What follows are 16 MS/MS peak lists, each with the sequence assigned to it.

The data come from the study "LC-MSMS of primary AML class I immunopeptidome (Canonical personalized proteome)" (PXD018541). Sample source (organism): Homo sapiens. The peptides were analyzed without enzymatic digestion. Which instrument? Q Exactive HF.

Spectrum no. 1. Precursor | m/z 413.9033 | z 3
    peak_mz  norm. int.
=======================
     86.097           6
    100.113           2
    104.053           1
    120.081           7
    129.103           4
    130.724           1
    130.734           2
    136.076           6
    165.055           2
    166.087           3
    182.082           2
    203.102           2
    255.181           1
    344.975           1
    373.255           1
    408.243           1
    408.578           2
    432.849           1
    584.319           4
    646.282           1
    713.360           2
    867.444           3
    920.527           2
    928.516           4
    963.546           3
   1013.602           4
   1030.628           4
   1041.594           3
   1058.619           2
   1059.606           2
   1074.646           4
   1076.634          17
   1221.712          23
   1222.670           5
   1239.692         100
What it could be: {"YRYRDIVVR": "probable"}
Mods: none | Cleavages seen: 3 of 8 | Organism: Homo sapiens
Peaks accounted for: 373.255: y(3); 920.527: y(7); 1076.634: y(8); 867.444: b(6); 1058.619: y(8)-18; 1059.606: y(8)-17; 1239.692: prec; 86.097: imm(L/I); 136.076: imm(Y)

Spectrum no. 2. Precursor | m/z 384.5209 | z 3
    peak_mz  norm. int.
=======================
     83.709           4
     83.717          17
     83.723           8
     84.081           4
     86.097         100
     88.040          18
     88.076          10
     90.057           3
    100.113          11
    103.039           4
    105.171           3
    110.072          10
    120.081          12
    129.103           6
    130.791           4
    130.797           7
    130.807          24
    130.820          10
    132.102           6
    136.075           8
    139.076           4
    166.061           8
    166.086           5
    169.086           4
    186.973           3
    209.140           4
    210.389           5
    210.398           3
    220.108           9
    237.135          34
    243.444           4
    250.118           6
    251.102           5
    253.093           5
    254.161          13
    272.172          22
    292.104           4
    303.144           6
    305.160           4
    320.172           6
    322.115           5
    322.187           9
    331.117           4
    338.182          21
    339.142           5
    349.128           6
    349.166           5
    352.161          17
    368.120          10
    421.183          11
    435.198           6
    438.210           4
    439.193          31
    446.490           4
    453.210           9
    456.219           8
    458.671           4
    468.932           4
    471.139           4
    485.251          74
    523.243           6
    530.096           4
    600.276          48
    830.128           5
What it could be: {"VHDSIDYRF": "secure"}
Mods: none | Cleavages seen: 7 of 8 | Organism: Homo sapiens
Peaks accounted for: 166.086: y(1); 322.187: y(2); 485.251: y(3); 600.276: y(4); 237.135: b(2); 352.161: b(3); 439.193: b(4); 305.160: y(2)-17; 421.183: b(4)-18; 209.140: a(2); 253.093: int(HD); 320.172: int(YR); 435.198: int(DYR); 453.210: int(HDSI); 86.097: imm(L/I); 88.040: imm(D); 110.072: imm(H); 120.081: imm(F); 136.075: imm(Y)

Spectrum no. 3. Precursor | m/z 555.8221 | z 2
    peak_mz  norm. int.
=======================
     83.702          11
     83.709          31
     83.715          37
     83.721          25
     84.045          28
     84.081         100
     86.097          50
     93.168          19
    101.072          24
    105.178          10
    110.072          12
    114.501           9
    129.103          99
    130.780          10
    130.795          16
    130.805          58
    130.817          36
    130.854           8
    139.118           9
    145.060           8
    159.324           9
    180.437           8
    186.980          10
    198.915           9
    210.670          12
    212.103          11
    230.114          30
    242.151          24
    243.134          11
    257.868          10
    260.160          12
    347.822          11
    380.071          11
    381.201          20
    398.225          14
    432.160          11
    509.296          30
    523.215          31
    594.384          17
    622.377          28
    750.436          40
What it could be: {"RSHKIQTQL": "secure"}
Mods: none | Cleavages seen: 5 of 8 | Organism: Homo sapiens
Peaks accounted for: 260.160: y(2); 381.201: b(3); 509.296: b(4); 622.377: b(5); 750.436: b(6); 242.151: y(2)-18; 243.134: y(2)-17; 594.384: a(5); 84.045: imm(Q-17); 84.081: imm(K-17); 86.097: imm(L/I); 101.072: imm(Q); 110.072: imm(H)

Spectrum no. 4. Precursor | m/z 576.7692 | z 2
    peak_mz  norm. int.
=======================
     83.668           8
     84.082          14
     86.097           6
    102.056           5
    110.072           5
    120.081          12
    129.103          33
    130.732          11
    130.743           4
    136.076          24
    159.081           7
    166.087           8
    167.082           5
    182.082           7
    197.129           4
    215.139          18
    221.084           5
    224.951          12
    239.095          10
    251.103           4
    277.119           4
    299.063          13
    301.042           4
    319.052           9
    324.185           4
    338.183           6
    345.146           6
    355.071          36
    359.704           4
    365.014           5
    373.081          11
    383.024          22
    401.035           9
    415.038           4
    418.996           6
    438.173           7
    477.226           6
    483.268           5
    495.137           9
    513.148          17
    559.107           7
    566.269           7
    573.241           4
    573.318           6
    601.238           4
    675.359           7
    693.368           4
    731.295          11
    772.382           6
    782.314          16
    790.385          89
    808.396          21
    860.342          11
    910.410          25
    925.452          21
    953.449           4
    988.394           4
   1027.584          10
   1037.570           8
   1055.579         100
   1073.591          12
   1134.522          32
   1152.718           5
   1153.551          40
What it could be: {"EIKGGAHDYY": "secure"}
Mods: none | Cleavages seen: 5 of 9 | Organism: Homo sapiens
Peaks accounted for: 182.082: y(1); 345.146: y(2); 782.314: y(7); 910.410: y(8); 693.368: b(7); 808.396: b(8); 675.359: b(7)-18; 338.183: b(7)-18(2+); 790.385: b(8)-18; 953.449: b(9)-18; 477.226: b(9)-18(2+); 102.056: a(1); 215.139: a(2); 84.082: imm(K-17); 86.097: imm(L/I); 110.072: imm(H); 136.076: imm(Y)

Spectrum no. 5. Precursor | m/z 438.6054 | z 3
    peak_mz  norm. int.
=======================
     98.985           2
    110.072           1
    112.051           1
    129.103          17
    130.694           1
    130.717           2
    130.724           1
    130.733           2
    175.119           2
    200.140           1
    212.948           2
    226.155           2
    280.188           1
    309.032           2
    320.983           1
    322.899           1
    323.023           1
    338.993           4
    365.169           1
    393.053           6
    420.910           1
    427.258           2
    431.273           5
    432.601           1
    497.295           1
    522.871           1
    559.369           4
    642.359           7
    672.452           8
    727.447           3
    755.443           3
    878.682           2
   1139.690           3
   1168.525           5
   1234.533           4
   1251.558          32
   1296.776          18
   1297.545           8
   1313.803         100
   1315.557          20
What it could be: {"KRVEEIKQKR": "probable"}
Mods: none | Cleavages seen: 4 of 9 | Organism: Homo sapiens
Peaks accounted for: 175.119: y(1); 431.273: y(3); 559.369: y(4); 280.188: y(4)(2+); 672.452: y(5); 642.359: b(5); 755.443: b(6); 1139.690: b(9); 497.295: b(8)-18(2+); 727.447: a(6); 432.601: prec-18(3+); 1313.803: prec

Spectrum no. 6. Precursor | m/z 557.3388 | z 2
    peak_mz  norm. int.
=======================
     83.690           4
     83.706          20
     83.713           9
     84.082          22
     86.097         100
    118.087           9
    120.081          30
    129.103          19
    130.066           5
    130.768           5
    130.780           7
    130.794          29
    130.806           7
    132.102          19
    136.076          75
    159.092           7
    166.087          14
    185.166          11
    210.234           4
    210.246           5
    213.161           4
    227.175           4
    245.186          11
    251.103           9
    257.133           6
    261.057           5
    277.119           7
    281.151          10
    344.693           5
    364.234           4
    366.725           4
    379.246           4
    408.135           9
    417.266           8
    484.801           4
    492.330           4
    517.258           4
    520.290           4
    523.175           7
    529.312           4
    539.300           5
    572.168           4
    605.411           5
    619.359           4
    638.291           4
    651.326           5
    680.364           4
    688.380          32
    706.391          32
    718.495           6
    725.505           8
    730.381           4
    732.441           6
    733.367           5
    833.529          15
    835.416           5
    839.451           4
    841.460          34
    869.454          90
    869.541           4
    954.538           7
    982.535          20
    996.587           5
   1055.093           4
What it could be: {"KLHLILDYV": "secure"}
Mods: none | Cleavages seen: 6 of 8 | Organism: Homo sapiens
Peaks accounted for: 118.087: y(1); 281.151: y(2); 379.246: b(3); 492.330: b(4); 605.411: b(5); 718.495: b(6); 833.529: b(7); 417.266: b(7)(2+); 996.587: b(8); 364.234: int(LHL); 84.082: imm(K-17); 86.097: imm(L/I); 136.076: imm(Y)

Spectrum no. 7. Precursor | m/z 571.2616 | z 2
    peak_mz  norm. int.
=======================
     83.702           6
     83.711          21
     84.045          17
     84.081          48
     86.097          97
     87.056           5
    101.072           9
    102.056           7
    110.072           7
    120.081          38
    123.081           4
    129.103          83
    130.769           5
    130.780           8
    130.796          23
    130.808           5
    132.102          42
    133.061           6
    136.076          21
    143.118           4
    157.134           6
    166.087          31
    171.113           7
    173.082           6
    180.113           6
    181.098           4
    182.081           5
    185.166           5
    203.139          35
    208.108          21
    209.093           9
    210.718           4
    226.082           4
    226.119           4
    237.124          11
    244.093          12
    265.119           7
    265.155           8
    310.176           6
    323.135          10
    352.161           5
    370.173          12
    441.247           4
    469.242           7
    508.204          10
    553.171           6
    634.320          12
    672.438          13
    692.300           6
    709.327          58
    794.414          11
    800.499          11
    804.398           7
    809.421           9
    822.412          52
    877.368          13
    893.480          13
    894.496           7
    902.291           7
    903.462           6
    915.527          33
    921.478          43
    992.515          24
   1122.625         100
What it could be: {"TYNEPGSQVF": "probable"}
Mods: none | Cleavages seen: 4 of 9 | Organism: Homo sapiens
Peaks accounted for: 166.087: y(1); 265.155: y(2); 634.320: y(6); 265.119: b(2); 508.204: b(4); 877.368: b(8); 237.124: a(2); 84.045: imm(E-18); 87.056: imm(N); 101.072: imm(Q); 102.056: imm(E); 120.081: imm(F); 136.076: imm(Y)

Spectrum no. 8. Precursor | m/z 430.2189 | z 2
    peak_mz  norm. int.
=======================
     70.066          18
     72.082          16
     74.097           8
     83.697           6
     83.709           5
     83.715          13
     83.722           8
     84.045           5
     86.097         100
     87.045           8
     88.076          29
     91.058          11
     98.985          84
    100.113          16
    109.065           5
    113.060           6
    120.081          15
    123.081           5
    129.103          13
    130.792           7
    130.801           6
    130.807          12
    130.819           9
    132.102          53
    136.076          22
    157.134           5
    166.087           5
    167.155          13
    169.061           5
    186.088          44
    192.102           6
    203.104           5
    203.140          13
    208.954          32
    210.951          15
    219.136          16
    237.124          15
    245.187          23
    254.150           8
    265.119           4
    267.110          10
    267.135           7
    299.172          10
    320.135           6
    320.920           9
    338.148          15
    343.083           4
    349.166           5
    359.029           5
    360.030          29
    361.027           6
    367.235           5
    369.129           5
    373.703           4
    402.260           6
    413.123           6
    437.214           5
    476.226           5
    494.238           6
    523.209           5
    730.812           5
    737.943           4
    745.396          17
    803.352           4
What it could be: {"EHAVGYAL": "secure"}
Mods: none | Cleavages seen: 6 of 7 | Organism: Homo sapiens
Peaks accounted for: 132.102: y(1); 203.140: y(2); 267.110: b(2); 338.148: b(3); 437.214: b(4); 494.238: b(5); 320.135: b(3)-18; 476.226: b(5)-18; 72.082: imm(V); 84.045: imm(E-18); 86.097: imm(L/I); 136.076: imm(Y)

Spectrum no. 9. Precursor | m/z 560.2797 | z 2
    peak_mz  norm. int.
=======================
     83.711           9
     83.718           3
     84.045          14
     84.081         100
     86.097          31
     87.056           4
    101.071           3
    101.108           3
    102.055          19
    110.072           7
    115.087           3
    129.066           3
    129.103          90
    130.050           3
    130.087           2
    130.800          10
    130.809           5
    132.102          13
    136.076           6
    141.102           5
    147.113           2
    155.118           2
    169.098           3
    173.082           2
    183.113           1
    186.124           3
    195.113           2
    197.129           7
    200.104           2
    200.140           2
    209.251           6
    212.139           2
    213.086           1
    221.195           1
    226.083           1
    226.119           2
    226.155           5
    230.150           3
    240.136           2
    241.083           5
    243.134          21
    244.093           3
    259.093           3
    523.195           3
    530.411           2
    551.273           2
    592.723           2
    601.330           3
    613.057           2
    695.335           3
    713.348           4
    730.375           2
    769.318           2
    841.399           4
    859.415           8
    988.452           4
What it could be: {"KTKENEEEL": "secure"}
Mods: none | Cleavages seen: 5 of 8 | Organism: Homo sapiens
Peaks accounted for: 132.102: y(1); 230.150: b(2); 601.330: b(5); 730.375: b(6); 859.415: b(7); 988.452: b(8); 243.134: y(2)-18; 212.139: b(2)-18; 713.348: b(6)-17; 841.399: b(7)-18; 101.108: a(1); 551.273: prec-18(2+); 84.045: imm(E-18); 84.081: imm(K-17); 86.097: imm(L/I); 87.056: imm(N); 102.055: imm(E)

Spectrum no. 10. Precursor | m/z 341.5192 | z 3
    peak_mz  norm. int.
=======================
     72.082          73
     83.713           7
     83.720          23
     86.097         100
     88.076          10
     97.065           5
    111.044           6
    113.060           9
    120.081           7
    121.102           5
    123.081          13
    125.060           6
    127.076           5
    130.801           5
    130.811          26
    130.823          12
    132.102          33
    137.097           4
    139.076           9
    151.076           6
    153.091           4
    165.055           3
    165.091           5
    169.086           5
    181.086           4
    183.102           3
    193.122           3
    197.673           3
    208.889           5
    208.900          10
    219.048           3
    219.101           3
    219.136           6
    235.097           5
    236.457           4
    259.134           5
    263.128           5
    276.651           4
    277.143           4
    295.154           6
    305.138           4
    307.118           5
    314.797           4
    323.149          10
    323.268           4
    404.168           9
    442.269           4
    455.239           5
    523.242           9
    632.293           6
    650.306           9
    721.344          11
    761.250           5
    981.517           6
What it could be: {"EHHFVAVAL": "probable"}
Mods: none | Cleavages seen: 4 of 8 | Organism: Homo sapiens
Peaks accounted for: 132.102: y(1); 404.168: b(3); 650.306: b(5); 721.344: b(6); 632.293: b(5)-18; 455.239: int(HFVA); 72.082: imm(V); 86.097: imm(L/I); 120.081: imm(F)

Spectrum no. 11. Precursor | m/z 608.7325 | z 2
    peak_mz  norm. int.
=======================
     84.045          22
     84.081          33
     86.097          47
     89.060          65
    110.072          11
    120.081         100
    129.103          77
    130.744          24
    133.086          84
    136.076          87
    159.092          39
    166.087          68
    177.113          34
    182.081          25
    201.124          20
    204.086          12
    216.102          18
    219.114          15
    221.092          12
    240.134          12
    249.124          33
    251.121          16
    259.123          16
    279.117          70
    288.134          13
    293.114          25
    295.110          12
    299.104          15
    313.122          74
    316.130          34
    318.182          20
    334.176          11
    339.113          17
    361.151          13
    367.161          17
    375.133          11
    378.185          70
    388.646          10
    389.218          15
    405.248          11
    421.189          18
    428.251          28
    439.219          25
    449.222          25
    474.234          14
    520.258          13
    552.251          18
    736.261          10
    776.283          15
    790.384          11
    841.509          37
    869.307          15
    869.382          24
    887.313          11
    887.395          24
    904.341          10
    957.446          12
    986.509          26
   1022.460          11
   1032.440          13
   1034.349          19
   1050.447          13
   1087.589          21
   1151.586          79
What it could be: {"WEDSSNGQM(+15.99)F": "probable"}
Mods: oxidation on M9 | Cleavages seen: 4 of 9 | Organism: Homo sapiens
Peaks accounted for: 166.087: y(1); 313.122: y(2); 316.130: b(2); 776.283: b(7); 904.341: b(8); 249.124: y(2)-64; 295.110: y(2)-18; 887.313: b(8)-17; 1034.349: b(9)-17; 288.134: a(2); 84.045: imm(E-18); 120.081: imm(F); 159.092: imm(W)

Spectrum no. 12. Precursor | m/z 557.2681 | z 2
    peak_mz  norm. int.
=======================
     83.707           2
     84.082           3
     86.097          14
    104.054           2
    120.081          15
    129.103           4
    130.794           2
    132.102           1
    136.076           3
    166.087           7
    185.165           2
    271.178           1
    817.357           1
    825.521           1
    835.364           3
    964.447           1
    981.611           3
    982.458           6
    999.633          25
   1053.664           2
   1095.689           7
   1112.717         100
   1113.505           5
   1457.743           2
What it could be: {"MEKPDFSLF": "probable"}
Mods: none | Cleavages seen: 2 of 8 | Organism: Homo sapiens
Peaks accounted for: 166.087: y(1); 835.364: b(7); 817.357: b(7)-18; 84.082: imm(K-17); 86.097: imm(L/I); 104.054: imm(M); 120.081: imm(F)

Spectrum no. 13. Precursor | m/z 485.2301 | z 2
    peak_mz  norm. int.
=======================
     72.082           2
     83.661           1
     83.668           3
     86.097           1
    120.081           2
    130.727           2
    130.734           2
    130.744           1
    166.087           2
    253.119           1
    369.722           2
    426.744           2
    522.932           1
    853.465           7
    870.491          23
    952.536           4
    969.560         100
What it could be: {"KESPTSSSF": "probable"}
Mods: none | Cleavages seen: 2 of 8 | Organism: Homo sapiens
Peaks accounted for: 166.087: y(1); 253.119: y(2); 120.081: imm(F)

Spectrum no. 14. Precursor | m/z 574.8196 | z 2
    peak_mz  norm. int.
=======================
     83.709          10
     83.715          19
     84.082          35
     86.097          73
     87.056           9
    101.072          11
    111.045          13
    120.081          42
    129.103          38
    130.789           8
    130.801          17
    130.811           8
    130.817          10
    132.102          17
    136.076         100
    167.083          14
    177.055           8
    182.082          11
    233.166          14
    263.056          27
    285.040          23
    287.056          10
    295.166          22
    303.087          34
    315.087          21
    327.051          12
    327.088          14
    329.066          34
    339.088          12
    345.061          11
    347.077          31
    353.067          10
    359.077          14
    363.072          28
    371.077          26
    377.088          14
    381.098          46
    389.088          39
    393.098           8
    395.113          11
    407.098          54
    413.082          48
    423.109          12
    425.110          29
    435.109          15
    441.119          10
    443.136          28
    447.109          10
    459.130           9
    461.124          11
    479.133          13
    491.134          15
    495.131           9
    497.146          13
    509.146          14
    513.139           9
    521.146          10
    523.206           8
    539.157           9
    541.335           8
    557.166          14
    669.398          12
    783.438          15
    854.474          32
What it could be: {"KAIDIQNAYL": "secure"}
Mods: none | Cleavages seen: 5 of 9 | Organism: Homo sapiens
Peaks accounted for: 132.102: y(1); 295.166: y(2); 541.335: b(5); 669.398: b(6); 783.438: b(7); 854.474: b(8); 84.082: imm(K-17); 86.097: imm(L/I); 87.056: imm(N); 101.072: imm(Q); 136.076: imm(Y)

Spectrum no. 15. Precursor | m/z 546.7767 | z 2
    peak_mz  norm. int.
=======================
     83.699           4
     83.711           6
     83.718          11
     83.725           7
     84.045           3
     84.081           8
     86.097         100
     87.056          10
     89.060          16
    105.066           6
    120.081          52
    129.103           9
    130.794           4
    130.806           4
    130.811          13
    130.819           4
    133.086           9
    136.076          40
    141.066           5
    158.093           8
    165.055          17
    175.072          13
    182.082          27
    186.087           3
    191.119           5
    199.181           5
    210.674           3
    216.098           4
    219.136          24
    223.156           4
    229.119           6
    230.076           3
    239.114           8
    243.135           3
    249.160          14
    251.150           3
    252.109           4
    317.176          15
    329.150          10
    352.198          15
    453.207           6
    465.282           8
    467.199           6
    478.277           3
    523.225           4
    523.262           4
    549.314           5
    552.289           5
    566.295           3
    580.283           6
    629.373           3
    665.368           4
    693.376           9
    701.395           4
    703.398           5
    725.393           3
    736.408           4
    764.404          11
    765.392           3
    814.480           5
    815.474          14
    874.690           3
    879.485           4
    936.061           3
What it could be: {"SQGGHILAFY": "secure"}
Mods: none | Cleavages seen: 6 of 9 | Organism: Homo sapiens
Peaks accounted for: 182.082: y(1); 329.150: y(2); 216.098: b(2); 467.199: b(5); 580.283: b(6); 693.376: b(7); 764.404: b(8); 552.289: a(6); 736.408: a(8); 158.093: int(QG-28); 186.087: int(QG); 223.156: int(HI-28); 251.150: int(HI); 252.109: int(GGH); 84.045: imm(Q-17); 86.097: imm(L/I); 120.081: imm(F); 136.076: imm(Y)

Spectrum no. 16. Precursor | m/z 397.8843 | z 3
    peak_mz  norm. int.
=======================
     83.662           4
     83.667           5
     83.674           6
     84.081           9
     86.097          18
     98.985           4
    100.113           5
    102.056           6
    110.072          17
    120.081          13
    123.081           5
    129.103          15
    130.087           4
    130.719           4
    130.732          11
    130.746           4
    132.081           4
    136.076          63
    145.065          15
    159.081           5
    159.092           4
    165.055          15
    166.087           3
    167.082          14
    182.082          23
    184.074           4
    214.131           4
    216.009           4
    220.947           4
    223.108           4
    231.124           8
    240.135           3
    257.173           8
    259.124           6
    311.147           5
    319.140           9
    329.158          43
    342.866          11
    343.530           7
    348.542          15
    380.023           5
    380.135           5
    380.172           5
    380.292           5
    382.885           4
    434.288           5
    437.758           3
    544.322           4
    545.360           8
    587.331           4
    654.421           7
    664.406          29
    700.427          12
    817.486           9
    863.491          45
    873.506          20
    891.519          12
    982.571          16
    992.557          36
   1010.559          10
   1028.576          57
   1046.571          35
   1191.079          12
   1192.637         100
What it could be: {"GRDFRIKHY": "secure"}
Mods: none | Cleavages seen: 4 of 8 | Organism: Homo sapiens
Peaks accounted for: 182.082: y(1); 319.140: y(2); 863.491: y(6); 214.131: b(2); 329.158: b(3); 873.506: b(7); 1010.559: b(8); 311.147: b(3)-18; 992.557: b(8)-18; 982.571: a(8); 545.360: int(FRIK); 84.081: imm(K-17); 86.097: imm(L/I); 110.072: imm(H); 120.081: imm(F); 136.076: imm(Y)